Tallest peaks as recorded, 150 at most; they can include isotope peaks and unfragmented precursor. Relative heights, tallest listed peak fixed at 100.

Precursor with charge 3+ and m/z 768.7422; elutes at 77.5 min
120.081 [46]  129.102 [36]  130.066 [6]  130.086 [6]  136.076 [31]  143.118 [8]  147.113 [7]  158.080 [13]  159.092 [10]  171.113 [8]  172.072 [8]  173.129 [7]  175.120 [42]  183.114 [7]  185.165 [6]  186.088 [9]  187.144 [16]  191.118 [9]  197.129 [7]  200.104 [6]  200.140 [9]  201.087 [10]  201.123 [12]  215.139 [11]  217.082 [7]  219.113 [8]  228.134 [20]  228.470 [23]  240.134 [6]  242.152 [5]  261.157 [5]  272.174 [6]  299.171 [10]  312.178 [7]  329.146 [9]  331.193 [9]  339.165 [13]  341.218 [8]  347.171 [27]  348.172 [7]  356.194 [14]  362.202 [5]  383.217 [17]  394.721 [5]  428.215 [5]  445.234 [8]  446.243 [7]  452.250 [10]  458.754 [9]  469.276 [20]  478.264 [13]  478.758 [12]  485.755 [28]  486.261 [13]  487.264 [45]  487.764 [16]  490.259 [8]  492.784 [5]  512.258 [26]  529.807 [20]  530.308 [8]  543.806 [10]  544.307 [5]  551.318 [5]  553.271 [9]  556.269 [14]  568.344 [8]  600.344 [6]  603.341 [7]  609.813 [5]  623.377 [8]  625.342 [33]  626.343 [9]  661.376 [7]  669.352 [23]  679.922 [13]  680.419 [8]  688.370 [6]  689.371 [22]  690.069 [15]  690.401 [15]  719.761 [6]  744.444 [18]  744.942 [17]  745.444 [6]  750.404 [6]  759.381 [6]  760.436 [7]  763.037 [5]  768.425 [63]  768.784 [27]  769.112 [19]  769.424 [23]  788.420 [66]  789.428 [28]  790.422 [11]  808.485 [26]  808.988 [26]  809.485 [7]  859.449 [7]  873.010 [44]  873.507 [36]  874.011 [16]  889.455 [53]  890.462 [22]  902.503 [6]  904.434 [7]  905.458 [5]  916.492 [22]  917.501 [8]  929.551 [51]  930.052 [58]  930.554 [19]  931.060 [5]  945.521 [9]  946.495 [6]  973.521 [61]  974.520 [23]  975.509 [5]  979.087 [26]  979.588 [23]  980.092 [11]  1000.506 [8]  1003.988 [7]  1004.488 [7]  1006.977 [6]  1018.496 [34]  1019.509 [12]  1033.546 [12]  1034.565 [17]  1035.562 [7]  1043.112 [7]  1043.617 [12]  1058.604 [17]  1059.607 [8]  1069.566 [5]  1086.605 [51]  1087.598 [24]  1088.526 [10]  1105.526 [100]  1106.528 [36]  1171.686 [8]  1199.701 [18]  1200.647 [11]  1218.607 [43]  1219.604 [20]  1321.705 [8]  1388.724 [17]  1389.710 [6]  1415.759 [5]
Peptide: TGFRQVVQGLLSETYLEAHR [near certain, 99%]
Chemical formula: C102H162N30O31
Calculated mass: 2303.2022 Da
Error: +1.1 ppm
From protein: DNA replication licensing factor MCM7 (MCM7, P33993)
Precursor neutral mass: 2303.205 Da
Annotation: 120.081: immonium F, 136.076: immonium Y, 143.118: internal-GL-CO, 171.113: internal-GL, 173.129: internal-LS-CO, 175.120: y(1), 183.114: internal-LS-H2O, 186.088: internal-QG, 200.140: internal-QV-CO, 201.087: internal-EA, 201.123: internal-LS, 217.082: internal-SE, 228.134: internal-QV, 299.171: internal-QGL, 312.178: y(2), 383.217: y(3), 394.721: b(7)++, 445.234: y(7)++, 458.754: b(8)++, 478.264: b(9)-H2O++, 478.758: b(9)-NH3++, 487.264: b(9)++, 487.764: b(9)++ 13C, 512.258: y(4), 543.806: b(10)++, 544.307: b(10)++ 13C, 553.271: y(9)++, 600.344: b(11)++, 609.813: y(10)++, 625.342: y(5), 626.343: y(5) 13C, 661.376: a(6), 689.371: b(6), 750.404: b(14)-NH3++, 889.455: y(7), 890.462: y(7) 13C, 916.492: b(8), 917.501: b(8) 13C, 945.521: a(9), 973.521: b(9), 974.520: b(9) 13C, 1018.496: y(8), 1058.604: a(10), 1059.607: a(10) 13C, 1069.566: b(10)-NH3, 1086.605: b(10), 1105.526: y(9), 1106.528: y(9) 13C, 1199.701: b(11), 1218.607: y(10), 1219.604: y(10) 13C, 1388.724: y(12), 1415.759: b(13)
Another precursor seems to contribute: LTSTVMLWLQTNK (2+, m/z 767.92): 147.113: y(1), 215.139: b(2), 261.157: y(2), 362.202: y(3), 490.259: y(4), 789.428: y(6), 1033.546: y(8)

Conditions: Species: Homo sapiens. Conditions of this sample: strain: HEK-293T; material: nuclear extract; extract: mNeonGreen-Trap immunoprecipitation. Enzyme used for proteolysis: trypsin. The instrument was Orbitrap Exploris 480, and the fragmentation method was HCD.